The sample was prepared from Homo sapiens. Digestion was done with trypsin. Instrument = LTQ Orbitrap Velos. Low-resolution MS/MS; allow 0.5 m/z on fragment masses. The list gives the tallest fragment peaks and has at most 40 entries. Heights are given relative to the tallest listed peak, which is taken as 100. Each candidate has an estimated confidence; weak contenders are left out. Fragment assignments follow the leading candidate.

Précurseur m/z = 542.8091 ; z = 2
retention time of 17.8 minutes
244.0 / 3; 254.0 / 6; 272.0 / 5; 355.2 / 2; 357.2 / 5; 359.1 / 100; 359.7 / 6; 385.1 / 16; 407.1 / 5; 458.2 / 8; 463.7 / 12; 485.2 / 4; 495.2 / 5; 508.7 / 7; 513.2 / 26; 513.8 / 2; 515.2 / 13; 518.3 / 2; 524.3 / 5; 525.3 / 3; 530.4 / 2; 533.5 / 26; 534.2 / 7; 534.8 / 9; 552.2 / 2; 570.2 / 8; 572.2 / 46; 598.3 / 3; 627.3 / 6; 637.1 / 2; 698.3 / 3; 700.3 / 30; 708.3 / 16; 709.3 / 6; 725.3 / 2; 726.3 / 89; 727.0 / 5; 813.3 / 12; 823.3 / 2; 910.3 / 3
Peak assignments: 244.0 is y2, 458.2 is y4, 572.2 is y5, 513.2 is b4, 627.3 is b5, 495.2 is b4-H2O, 823.3 is b7-H2O, 485.2 is a4, 700.3 is a6, 813.3 is a7, 533.5 is prec-H2O²⁺
Ranking:
1) QLDRNTLPK 55%
Precursor neutral mass: 1083.604 Da